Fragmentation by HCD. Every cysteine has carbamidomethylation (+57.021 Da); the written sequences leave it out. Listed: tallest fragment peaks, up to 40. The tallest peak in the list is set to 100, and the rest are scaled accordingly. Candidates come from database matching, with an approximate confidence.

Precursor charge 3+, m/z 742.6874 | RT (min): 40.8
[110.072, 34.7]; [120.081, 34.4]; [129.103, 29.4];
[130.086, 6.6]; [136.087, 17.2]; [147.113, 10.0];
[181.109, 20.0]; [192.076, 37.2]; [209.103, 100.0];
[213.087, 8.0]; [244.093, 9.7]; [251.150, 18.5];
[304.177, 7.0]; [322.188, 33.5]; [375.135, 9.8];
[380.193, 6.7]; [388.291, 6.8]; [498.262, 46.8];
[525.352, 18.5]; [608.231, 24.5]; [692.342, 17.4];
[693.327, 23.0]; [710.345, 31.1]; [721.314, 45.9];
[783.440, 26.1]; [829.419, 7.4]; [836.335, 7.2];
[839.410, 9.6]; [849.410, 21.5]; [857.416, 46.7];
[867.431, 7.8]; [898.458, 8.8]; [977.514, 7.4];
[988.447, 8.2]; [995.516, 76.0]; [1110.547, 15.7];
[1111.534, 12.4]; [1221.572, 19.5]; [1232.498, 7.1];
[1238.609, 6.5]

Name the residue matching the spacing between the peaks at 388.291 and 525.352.
A difference of 137.061 is observed; it matches histidine (H), residue mass 137.059.

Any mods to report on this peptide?
The answer is no.

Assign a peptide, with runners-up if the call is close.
{"AHLTGTEFMQDPDEEHLKK": "very high, 99%"}

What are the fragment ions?
110.072 H immonium, 120.081 F immonium, 129.103 y_1-H2O, 130.086 y_1-NH3, 147.113 y_1, 181.109 a_2, 209.103 b_2, 213.087 int. DP, 244.093 int. QD, 251.150 int. HL, 304.177 b_3-H2O, 322.188 b_3, 375.135 int. MQD, 380.193 int. EHL, 388.291 y_3, 498.262 y_8 2+, 525.352 y_4, 608.231 int. PDEEH, 692.342 b_7-H2O, 710.345 b_7, 721.314 int. PDEEHL, 783.440 y_6, 829.419 a_8, 839.410 b_8-H2O, 857.416 b_8, 898.458 y_7, 977.514 y_8-H2O, 988.447 b_9, 995.516 y_8, 1110.547 y_9, 1221.572 y_10-NH3, 1238.609 y_10

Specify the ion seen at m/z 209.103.
At m/z 209.103: b_2, corresponding to the first 2 residues (AH), charge 1+.